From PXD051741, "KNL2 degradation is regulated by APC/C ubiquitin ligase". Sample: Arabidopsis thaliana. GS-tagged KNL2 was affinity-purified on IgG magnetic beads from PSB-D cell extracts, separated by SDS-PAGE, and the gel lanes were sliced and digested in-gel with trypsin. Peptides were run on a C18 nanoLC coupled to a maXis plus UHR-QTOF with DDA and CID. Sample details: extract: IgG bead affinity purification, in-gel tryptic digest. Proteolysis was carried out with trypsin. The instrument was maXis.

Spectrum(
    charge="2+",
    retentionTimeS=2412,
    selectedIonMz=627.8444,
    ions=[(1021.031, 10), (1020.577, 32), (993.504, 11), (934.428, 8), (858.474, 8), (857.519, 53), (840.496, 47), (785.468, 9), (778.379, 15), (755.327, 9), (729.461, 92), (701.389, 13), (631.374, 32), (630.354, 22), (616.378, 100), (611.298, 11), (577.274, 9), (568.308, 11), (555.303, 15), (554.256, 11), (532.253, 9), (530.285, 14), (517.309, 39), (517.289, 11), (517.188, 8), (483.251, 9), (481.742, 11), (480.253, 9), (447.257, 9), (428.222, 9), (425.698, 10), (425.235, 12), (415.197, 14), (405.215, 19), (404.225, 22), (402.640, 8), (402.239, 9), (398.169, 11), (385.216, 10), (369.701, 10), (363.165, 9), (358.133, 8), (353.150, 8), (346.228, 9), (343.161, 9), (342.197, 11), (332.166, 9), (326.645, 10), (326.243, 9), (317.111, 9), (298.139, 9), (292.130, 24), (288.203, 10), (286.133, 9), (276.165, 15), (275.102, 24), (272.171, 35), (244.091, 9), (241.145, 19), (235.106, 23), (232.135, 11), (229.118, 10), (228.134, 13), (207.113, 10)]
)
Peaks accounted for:
ion	m/z
y5	616.378
y6	729.461
y7	857.519
y7-17	840.496
y4	517.309
y8	1020.577
int(YQ)	292.130
b2	235.106
y3	404.225
int(YQI)	405.215
y2	276.165
b3	398.169
a2	207.113
int(IVL)	326.243
int(AYQ)	363.165
Interpretation: YAYQIVLQTR
Conf.: secure
Mods: none
Molecular formula: C58H91N15O16
Calculated mass: 1253.6768 Da
Precursor error: -2.1 ppm
Share of listed intensity explained: 47%
Bond coverage: 7 of 9
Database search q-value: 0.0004
Precursor neutral mass: 1253.674 Da
Residues the ladder does not order: Y1-A2, T9-R10